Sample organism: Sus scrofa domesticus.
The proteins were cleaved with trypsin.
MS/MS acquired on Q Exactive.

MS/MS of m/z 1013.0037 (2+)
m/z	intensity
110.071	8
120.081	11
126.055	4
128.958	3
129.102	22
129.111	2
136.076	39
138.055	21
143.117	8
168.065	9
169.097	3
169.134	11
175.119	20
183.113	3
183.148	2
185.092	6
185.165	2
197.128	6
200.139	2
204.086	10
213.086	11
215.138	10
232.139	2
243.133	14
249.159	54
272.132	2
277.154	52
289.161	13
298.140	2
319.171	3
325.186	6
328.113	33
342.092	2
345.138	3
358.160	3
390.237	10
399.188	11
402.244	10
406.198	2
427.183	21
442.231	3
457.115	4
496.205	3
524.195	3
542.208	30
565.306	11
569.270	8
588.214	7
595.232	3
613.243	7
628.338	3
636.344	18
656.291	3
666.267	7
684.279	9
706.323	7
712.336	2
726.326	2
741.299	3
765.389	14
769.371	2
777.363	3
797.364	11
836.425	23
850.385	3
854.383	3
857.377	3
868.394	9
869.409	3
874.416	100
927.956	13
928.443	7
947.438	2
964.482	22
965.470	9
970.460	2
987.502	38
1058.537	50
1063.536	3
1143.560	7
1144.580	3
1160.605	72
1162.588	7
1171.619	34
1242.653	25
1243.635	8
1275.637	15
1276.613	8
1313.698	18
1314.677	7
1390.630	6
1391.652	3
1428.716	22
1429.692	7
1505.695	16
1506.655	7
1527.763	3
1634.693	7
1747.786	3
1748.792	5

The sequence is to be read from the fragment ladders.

With a charge of 2+, the precursor at m/z 1013.0037 amounts to 2023.993 Da as a neutral molecule.

The y series goes from the C-terminus, and its starting value is water plus a proton (19.018):
y1 175.119: +156.101 = R
y2 232.139: +57.020 = G
y3 319.171: +87.032 = S
y5 569.270: +250.099 = a gap that may be S + Y (this step gives no order)
y6 706.323: +137.053 = H
y7 777.363: +71.040 = A
y8 874.416: +97.053 = P
y9 987.502: +113.086 = L/I
y10 1058.537: +71.035 = A
y11 1171.619: +113.082 = L/I
y12 1242.653: +71.034 = A
y13 1313.698: +71.045 = A
y14 1428.716: +115.018 = D
Taking the last y ion from MH+ leaves 596.28 = a gap, left open

Combined: <596.28>DAALALPAH<250.099>SGR. These steps give only the mass of each gap. Each L may be isoleucine.

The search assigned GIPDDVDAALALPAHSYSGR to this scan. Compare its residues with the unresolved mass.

596.28 Da is GIPDDV, whose residues add up to 596.281.
250.099 Da is SY, whose residues add up to 250.095.
The peptide's calculated mass is 2023.996 Da.

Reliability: 0.99
Fragment matches:
mz,ion
175.119,y1
232.139,y2
319.171,y3
569.270,y5
706.323,y6
777.363,y7
874.416,y8
987.502,y9
1058.537,y10
1171.619,y11
1242.653,y12
1313.698,y13
1428.716,y14
1527.763,y15
927.956,y18^2
854.383,b9
857.377,y8-NH3
970.460,y9-NH3
143.117,a2
328.113,int(PDD)
427.183,int(PDDV)
542.208,int(PDDVD)
613.243,int(PDDVDA)
110.071,H immonium
136.076,Y immonium